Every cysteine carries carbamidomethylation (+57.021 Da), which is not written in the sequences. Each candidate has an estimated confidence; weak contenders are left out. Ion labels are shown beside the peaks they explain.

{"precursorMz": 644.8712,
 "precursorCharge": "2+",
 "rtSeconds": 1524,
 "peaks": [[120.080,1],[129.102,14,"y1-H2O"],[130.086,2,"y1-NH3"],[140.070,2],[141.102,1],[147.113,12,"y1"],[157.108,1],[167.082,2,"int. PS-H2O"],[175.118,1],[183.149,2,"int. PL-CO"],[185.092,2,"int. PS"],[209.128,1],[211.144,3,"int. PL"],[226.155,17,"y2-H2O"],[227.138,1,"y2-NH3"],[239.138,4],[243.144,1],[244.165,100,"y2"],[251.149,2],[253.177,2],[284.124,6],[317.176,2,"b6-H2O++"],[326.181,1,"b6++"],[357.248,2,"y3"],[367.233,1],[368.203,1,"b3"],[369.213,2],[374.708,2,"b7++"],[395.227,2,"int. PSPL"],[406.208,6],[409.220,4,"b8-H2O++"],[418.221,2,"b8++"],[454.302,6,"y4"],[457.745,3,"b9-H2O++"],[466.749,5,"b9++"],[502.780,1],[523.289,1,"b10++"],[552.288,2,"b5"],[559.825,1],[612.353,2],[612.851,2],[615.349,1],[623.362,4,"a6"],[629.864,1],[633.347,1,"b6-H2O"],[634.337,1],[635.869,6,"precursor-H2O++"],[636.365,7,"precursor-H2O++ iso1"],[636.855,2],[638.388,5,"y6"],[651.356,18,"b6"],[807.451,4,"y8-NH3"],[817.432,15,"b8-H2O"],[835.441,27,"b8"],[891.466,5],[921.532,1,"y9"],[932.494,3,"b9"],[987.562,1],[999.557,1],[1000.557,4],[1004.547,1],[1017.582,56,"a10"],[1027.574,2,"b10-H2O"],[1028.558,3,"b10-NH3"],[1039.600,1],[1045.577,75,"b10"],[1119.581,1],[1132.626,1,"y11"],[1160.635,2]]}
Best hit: RPNPSVPSPLPK, 99%
Mods: none | Elemental formula: C58H97N17O16 | Calculated monoisotopic mass: 1287.7299 Da | Precursor error: -1.6 ppm | Matched intensity: 87% | Measured neutral mass: 1287.728 Da
Probable second peptide in the scan: PADIPDRFSAAK [z=2] - 284.12 b3, 891.47 y8, 1004.55 y9, 1119.58 y10

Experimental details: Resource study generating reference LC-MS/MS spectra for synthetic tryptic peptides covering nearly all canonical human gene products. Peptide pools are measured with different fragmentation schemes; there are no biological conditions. Sample conditions: run type: standard. Spectra were acquired by HCD fragmentation. Material: synthetic peptides.